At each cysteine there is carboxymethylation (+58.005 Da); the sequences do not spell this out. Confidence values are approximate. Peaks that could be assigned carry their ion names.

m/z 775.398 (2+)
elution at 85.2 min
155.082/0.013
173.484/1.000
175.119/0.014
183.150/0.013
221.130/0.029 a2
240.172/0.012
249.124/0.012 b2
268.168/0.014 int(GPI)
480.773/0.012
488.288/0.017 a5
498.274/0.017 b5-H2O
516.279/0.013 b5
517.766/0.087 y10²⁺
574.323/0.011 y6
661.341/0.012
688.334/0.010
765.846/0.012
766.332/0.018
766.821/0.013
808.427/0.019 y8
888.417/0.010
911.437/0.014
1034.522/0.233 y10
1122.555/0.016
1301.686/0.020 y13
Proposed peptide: TFGPIPEFSGAVAEK, fairly confident, 90%
PTMs: none; Calculated mass: 1548.7824 Da; Explained intensity: 29%; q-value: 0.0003; Order taken from the database: T1-F2, G3-I5, P6-E7, F8-S9, G10-K15

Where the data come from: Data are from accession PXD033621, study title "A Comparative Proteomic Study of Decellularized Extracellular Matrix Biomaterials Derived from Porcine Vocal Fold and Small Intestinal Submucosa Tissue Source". Derived from Sus scrofa. Experimental condition: material: small intestinal submucosa; treatment: decellularized (commercial). Digestion: trypsin. Acquisition instrument: Orbitrap Fusion.